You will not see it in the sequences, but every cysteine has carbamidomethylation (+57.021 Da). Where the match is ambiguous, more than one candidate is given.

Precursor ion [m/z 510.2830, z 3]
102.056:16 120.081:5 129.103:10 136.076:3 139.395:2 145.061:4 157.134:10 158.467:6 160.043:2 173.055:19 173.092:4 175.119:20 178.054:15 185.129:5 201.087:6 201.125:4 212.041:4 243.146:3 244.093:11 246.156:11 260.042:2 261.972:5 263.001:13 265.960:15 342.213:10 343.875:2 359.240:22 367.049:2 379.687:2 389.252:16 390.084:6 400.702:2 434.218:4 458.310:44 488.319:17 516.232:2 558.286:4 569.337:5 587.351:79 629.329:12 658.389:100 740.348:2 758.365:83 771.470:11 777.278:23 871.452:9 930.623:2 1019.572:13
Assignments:
y1 +R	175.119
y2 +A	246.156
y3 +L	359.240
y4 +V	458.310
y5 +E	587.351
y6 +A	658.389
y7 +I	771.470
b2 +NK	243.146
b3 +V	342.213
b5 +TD	558.286
b6 +A	629.329
b7 +E	758.365
b7++	379.687
b8 +I	871.452
y5-H2O	569.337
b7-H2O	740.348
int IA-CO	157.134
int AE-CO	173.092
int IA	185.129
int AE	201.087
int VT	201.125
immonium E	102.056
Top candidate: NKVTDAEIAEVLAR [98%]
Mods: none | Elemental formula: C65H113N19O23 | Share of listed intensity explained: 69% | Bonds covered: 11 of 13 | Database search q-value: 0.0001 | Protein's organism: Escherichia coli | Measured neutral mass: 1527.827 Da | Order not fixed by the main ion series: N1-K2, T4-D5

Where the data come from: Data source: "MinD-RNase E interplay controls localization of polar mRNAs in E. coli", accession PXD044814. The sample was sourced from Escherichia coli. Minicells purified and lysed; anti-GFP pull-down of MS2-GFP-bound mRNA-protein complexes; on-bead trypsin digestion, C18 stage tips; nano-UPLC (Easy-nLC1000) 240-min gradient on Q Exactive Plus, HCD; MaxQuant/Perseus analysis. The sample: strain: chi1488 (minicell-producing); material: minicells (cell poles); extract: anti-GFP pull-down of MS2-GFP-bound RNA, on-bead tryptic digest. The peptides come from proteins digested with trypsin. The spectra were recorded on Q Exactive Plus. Multiply charged fragments may be listed at their singly charged m/z, since the data were charge-deconvoluted.